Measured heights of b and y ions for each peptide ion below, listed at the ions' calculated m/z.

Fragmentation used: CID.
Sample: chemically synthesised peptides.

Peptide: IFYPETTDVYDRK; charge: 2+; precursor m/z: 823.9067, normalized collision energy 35
<pre>
261.160   66 b2;
303.214   68 y2;
418.241   31 y3;
424.223   34 b3;
499.251   23 y8++;
521.276   4 b4;
563.772   45 y9++;
581.304   74 y4;
612.299   962 y10++;
650.318   23 b5;
680.373   179 y5;
693.830   999 y11++;
750.854   43 b12++;
751.366   24 b6;
767.365   149 y12++;
795.400   113 y6;
852.414   16 b7;
896.447   93 y7;
967.441   51 b8;
997.495   104 y8;
1066.509   26 b9;
1126.537   45 y9;
1223.590   651 y10;
1229.573   4 b10;
1344.599   45 b11;
1386.654   72 y11;
1500.701   12 b12;
1533.722   2 y12
</pre>

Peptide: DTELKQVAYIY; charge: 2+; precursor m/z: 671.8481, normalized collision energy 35
<pre>
217.082   3 b2;
294.155   1 b5++;
295.165   196 y2;
346.124   14 b3;
358.185   1 b6++;
407.719   1 b7++;
442.747   1 y7++;
443.237   15 b8++;
458.229   102 y3;
459.209   59 b4;
499.289   1 y8++;
524.769   641 b9++;
529.266   62 y4;
563.811   21 y9++;
581.311   999 b10++;
587.304   33 b5;
614.335   1 y10++;
628.334   12 y5;
715.362   17 b6;
756.393   15 y6;
814.430   133 b7;
884.488   30 y7;
885.468   265 b8;
997.572   14 y8;
1048.531   687 b9;
1126.614   4 y9;
1161.615   61 b10
</pre>

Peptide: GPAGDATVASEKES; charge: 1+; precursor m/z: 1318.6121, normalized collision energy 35
<pre>
398.167   53 b5;
469.204   53 b6;
492.230   3 y4;
570.252   22 b7;
579.262   55 y5;
650.299   175 y6;
669.320   118 b8;
740.357   118 b9;
749.368   109 y7;
827.389   62 b10;
850.415   147 y8;
921.452   541 y9;
956.432   199 b11;
1036.479   54 y10;
1084.527   435 b12;
1093.501   368 y11;
1164.538   183 y12;
1213.570   999 b13;
1261.591   23 y13
</pre>

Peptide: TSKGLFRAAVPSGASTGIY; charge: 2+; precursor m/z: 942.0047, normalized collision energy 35
<pre>
295.165   2 y2;
317.182   1 b3;
352.187   1 y3;
374.203   2 b4;
453.234   4 y4;
487.287   10 b5;
516.303   1 b10++;
540.266   16 y5;
564.830   4 b11++;
608.346   3 b12++;
611.304   3 y6;
625.330   4 y13++;
634.356   9 b6;
668.325   7 y7;
672.375   30 b14++;
715.891   28 b15++;
755.357   7 y8;
755.407   7 y15++;
766.415   59 b16++;
783.917   7 y16++;
790.457   26 b7;
794.926   120 b17++;
847.965   37 y17++;
851.468   321 b18++;
852.410   768 y9;
861.494   22 b8;
891.481   5 y18++;
932.531   50 b9;
951.478   25 y10;
1022.515   4 y11;
1031.600   999 b10;
1093.552   6 y12;
1128.652   16 b11;
1215.684   22 b12;
1249.654   21 y13;
1272.706   15 b13;
1343.743   67 b14;
1396.722   21 y14;
1430.775   14 b15;
1509.806   5 y15;
1531.823   3 b16;
1566.828   26 y16;
1588.844   3 b17;
1694.922   1 y17;
1701.928   1 b18
</pre>

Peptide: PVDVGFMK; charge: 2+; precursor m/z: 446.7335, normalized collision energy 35
<pre>
147.113   20 y1;
197.128   159 b2;
278.153   26 y2;
291.159   1 y5++;
312.155   111 b3;
348.673   1 y6++;
398.207   3 y7++;
411.224   42 b4;
425.222   17 y3;
468.245   10 b5;
482.243   112 y4;
581.312   127 y5;
615.314   24 b6;
696.339   999 y6;
746.354   31 b7;
795.407   179 y7
</pre>

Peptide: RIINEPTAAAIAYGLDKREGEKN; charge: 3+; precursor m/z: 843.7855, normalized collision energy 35
<pre>
249.163   2 b4++;
261.156   26 y2;
270.192   14 b2;
313.685   9 b5++;
362.211   7 b6++;
366.685   13 y6++;
383.277   50 b3;
390.198   21 y3;
412.735   64 b7++;
430.733   668 y7++;
447.220   46 y4;
448.253   110 b8++;
483.772   328 b9++;
488.246   29 y8++;
497.319   95 b4;
519.291   388 b10++;
544.788   20 y9++;
573.299   109 y10++;
575.833   187 b11++;
576.262   157 y5;
611.351   239 b12++;
626.362   401 b5;
654.831   94 y11++;
690.349   149 y12++;
692.883   36 b13++;
721.394   119 b14++;
723.415   53 b6;
732.363   235 y6;
746.891   81 y13++;
777.936   131 b15++;
782.410   66 y14++;
817.928   193 y15++;
824.462   107 b7;
835.449   68 b16++;
853.447   26 y16++;
860.458   329 y7;
895.500   198 b8;
899.497   21 b17++;
952.497   248 y18++;
966.537   276 b9;
975.485   197 y8;
977.547   252 b18++;
1017.019   16 y19++;
1037.574   999 b10;
1042.068   320 b19++;
1070.579   137 b20++;
1088.569   89 y9;
1130.582   120 y21++;
1135.100   569 b21++;
1145.591   359 y10;
1150.658   280 b11;
1187.124   125 y22++;
1221.695   420 b12;
1308.654   248 y11;
1379.691   236 y12;
1384.758   120 b13;
1441.780   55 b14;
1492.775   33 y13;
1554.864   29 b15;
1563.812   17 y14;
1634.850   7 y15;
1669.891   451 b16;
1797.986   1 b17
</pre>

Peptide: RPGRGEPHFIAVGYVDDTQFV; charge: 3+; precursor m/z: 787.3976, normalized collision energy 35
<pre>
234.146   1 b4++;
254.161   20 b2;
262.656   1 b5++;
265.155   45 y2;
311.183   3 b3;
327.178   27 b6++;
393.213   5 y3;
444.233   33 b8++;
467.284   1 b4;
494.261   21 y4;
517.768   46 b9++;
524.305   3 b5;
574.310   140 b10++;
609.828   94 b11++;
653.348   6 b6;
659.362   260 b12++;
687.873   60 b13++;
724.315   17 y6;
750.401   20 b7;
769.405   172 b14++;
818.939   130 b15++;
823.383   11 y7;
854.422   4 y15++;
876.452   129 b16++;
887.459   4 b8;
933.966   195 b17++;
947.455   4 y17++;
984.490   103 b18++;
986.447   13 y8;
1025.505   7 y18++;
1034.528   13 b9;
1043.468   42 y9;
1048.519   999 b19++;
1054.016   62 y19++;
1102.542   4 y20++;
1122.053   96 b20++;
1142.536   19 y10;
1147.612   2 b10;
1213.573   22 y11;
1218.649   2 b11;
1317.717   1 b12;
1326.658   11 y12;
1374.739   1 b13;
1473.726   4 y13;
1610.785   1 y14;
1707.838   7 y15
</pre>

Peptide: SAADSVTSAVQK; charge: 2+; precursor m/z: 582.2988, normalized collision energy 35
<pre>
230.114   71 b3;
275.171   203 y2;
317.182   9 y6++;
345.140   127 b4;
374.240   292 y3;
410.232   43 y8++;
432.173   109 b5;
445.277   183 y4;
503.264   376 y10++;
531.241   495 b6;
532.309   496 y5;
632.289   167 b7;
633.357   999 y6;
719.321   95 b8;
732.425   218 y7;
790.358   87 b9;
819.457   209 y8;
889.426   204 b10;
934.484   187 y9;
1005.521   150 y10;
1017.485   250 b11;
1076.558   4 y11
</pre>

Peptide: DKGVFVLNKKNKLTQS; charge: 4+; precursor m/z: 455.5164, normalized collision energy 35
<pre>
151.079   1 b3++;
234.108   6 y2;
244.129   21 b2;
273.496   2 y7+++;
274.147   27 b5++;
301.151   28 b3;
316.194   5 y8+++;
323.682   49 b6++;
335.156   6 y3;
345.693   11 y6++;
354.208   17 y9+++;
377.229   5 b10+++;
380.224   69 b7++;
391.903   113 y10+++;
400.219   149 b4;
409.740   21 y7++;
415.243   19 b11+++;
424.926   149 y11+++;
437.245   96 b8++;
448.240   31 y4;
457.942   1 b12+++;
473.788   94 y8++;
473.949   94 y12+++;
495.636   35 b13+++;
501.293   15 b9++;
506.972   7 y13+++;
529.319   104 b14+++;
530.809   202 y9++;
547.287   484 b5;
565.340   33 b10++;
568.677   25 y15+++;
572.005   999 b15+++;
576.335   52 y5;
587.351   988 y10++;
622.362   5 b11++;
636.885   333 y11++;
646.356   170 b6;
686.409   1 b12++;
690.378   16 y6;
710.420   46 y12++;
742.951   3 b13++;
759.440   15 b7;
788.464   2 y14++;
793.475   4 b14++;
818.473   8 y7;
852.512   1 y15++;
857.504   1 b15++;
873.483   1 b8;
946.568   1 y8;
1001.578   1 b9
</pre>

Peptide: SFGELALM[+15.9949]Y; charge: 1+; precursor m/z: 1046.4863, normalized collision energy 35
<pre>
292.129   1 b3;
329.117   47 y2;
421.172   31 b4;
442.201   128 y3;
513.238   149 y4;
534.256   49 b5;
605.293   232 b6;
626.322   155 y5;
718.377   533 b7;
755.364   36 y6;
812.386   254 y7;
865.412   999 b8;
959.454   8 y8
</pre>

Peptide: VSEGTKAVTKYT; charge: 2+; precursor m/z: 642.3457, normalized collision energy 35
<pre>
187.108   25 b2;
283.129   185 y2;
316.150   42 b3;
337.179   4 b7++;
373.172   26 b4;
405.740   21 y7++;
411.224   124 y3;
456.263   86 y8++;
474.219   33 b5;
484.774   142 y9++;
501.285   143 b10++;
512.271   168 y4;
549.295   212 y10++;
582.817   999 b11++;
592.812   357 y11++;
602.314   202 b6;
611.340   345 y5;
673.352   79 b7;
682.377   111 y6;
772.420   327 b8;
810.472   79 y7;
873.468   206 b9;
911.520   62 y8;
968.541   124 y9;
1001.563   446 b10;
1097.584   44 y10;
1164.626   14 b11
</pre>

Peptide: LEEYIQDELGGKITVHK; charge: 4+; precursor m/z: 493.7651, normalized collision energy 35
<pre>
147.113   10 y1;
162.101   1 y4+++;
192.124   3 y3++;
242.494   23 y6+++;
243.134   73 b2;
261.501   12 y7+++;
280.508   5 y8+++;
284.172   37 y2;
299.190   5 y5++;
318.203   18 y9+++;
361.217   18 y10+++;
363.237   16 y6++;
372.177   48 b3;
383.240   17 y3;
391.748   38 y7++;
399.559   54 y11+++;
420.259   321 y8++;
442.245   191 y12+++;
476.801   351 y9++;
479.940   139 y13+++;
484.288   271 y4;
534.295   37 y14+++;
535.240   310 b4;
541.322   144 y10++;
577.309   132 y15+++;
598.835   999 y11++;
609.316   66 b16+++;
620.323   59 y16+++;
648.324   257 b5;
662.865   615 y12++;
719.407   11 y13++;
725.467   11 y6;
744.883   5 b13++;
776.383   50 b6;
782.488   13 y7;
795.406   4 b14++;
839.510   22 y8;
844.941   1 b15++;
891.409   19 b7;
913.470   3 b16++;
1020.452   49 b8;
1247.579   1 b11
</pre>

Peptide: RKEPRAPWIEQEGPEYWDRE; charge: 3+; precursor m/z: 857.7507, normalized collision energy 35
<pre>
256.153   5 b4++;
285.203   36 b2;
303.138   3 y4++;
304.162   122 y2;
334.204   14 b5++;
369.722   16 b6++;
414.246   127 b3;
418.248   2 b7++;
419.188   15 y3;
449.190   1 y6++;
497.717   36 y7++;
511.288   23 b8++;
511.299   23 b4;
526.228   12 y8++;
567.830   41 b9++;
590.749   2 y9++;
605.268   37 y4;
632.352   209 b10++;
667.400   18 b5;
696.381   68 b11++;
719.299   9 y11++;
738.437   28 b6;
760.902   206 b12++;
768.331   178 y5;
775.842   41 y12++;
789.413   93 b13++;
835.490   65 b7;
837.939   39 b14++;
868.881   2 y13++;
897.374   16 y6;
902.460   287 b15++;
917.408   9 y14++;
952.926   8 y15++;
983.992   83 b16++;
994.427   77 y7;
1021.569   7 b8;
1030.977   9 y16++;
1051.448   293 y8;
1077.032   44 b17++;
1079.503   999 y17++;
1134.545   741 b18++;
1134.653   741 b9;
1144.024   33 y18++;
1180.491   60 y9;
1208.072   136 y19++;
1212.596   18 b19++;
1263.696   6 b10;
1308.549   72 y10;
1391.754   13 b11;
1437.592   34 y11;
1520.797   2 b12;
1550.676   14 y12;
1736.755   3 y13;
1833.808   24 y14;
1904.845   11 y15
</pre>